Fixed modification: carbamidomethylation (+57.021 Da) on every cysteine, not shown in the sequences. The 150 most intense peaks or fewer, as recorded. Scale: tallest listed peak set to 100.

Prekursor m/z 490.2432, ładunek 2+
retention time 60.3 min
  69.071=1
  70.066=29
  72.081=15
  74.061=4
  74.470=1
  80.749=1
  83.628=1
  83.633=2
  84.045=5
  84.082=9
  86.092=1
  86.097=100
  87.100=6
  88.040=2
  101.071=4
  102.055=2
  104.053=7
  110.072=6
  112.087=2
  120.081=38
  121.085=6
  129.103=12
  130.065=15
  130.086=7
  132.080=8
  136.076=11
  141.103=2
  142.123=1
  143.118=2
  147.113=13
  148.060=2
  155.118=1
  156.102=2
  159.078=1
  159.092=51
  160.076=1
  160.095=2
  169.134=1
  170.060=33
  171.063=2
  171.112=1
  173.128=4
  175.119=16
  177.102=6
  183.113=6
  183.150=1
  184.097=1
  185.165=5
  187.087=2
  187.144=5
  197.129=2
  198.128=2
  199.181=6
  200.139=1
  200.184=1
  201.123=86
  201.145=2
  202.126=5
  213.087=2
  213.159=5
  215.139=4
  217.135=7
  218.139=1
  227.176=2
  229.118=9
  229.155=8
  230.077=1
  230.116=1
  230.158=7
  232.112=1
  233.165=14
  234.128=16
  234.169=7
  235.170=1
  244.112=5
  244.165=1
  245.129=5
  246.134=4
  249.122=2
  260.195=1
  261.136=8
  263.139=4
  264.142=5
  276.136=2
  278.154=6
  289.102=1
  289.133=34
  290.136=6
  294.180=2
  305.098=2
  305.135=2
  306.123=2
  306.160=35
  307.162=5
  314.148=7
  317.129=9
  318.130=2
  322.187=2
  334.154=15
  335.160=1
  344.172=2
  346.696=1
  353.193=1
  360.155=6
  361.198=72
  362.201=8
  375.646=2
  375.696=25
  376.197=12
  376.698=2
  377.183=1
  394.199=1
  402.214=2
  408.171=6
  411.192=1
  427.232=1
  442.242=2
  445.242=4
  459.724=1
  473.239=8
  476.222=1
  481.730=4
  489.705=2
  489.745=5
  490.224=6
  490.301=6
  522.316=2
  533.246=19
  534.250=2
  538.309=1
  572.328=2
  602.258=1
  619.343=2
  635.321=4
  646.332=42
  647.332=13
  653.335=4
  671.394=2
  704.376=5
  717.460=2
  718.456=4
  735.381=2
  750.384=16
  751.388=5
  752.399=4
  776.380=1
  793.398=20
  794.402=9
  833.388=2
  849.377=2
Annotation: {"175.12": "y(1) +R", "361.20": "y(2) +W", "476.22": "y(3) +D", "533.25": "y(4) +G", "646.33": "y(5) +I", "793.40": "y(6) +F", "334.15": "b(2) +WF", "344.17": "y(2)-NH3", "776.38": "y(6)-NH3", "306.16": "a(2)", "481.73": "precursor-NH3++", "143.12": "int IG-CO", "171.11": "int IG", "86.10": "immonium L/I", "88.04": "immonium D", "112.09": "immonium R-NH3", "120.08": "immonium F", "159.09": "immonium W", "87.10": "immonium L/I iso1", "121.09": "immonium F iso1", "160.10": "immonium W iso1", "307.16": "a(2) iso1", "335.16": "b(2) iso1", "362.20": "y(2) iso1", "534.25": "y(4) iso1", "647.33": "y(5) iso1", "794.40": "y(6) iso1"}
Peptide call: WFIGDWR (prob. 0.99)
Bond coverage: 6 of 6 | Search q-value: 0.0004 | Taxon: Psylliodes chrysocephalus | Residues the ladder does not order: none

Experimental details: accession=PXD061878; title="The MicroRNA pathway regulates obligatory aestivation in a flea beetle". Sample source (organism): Psylliodes chrysocephalus. Digestion protease: trypsin. Acquisition details: instrument Q Exactive, fragmentation HCD.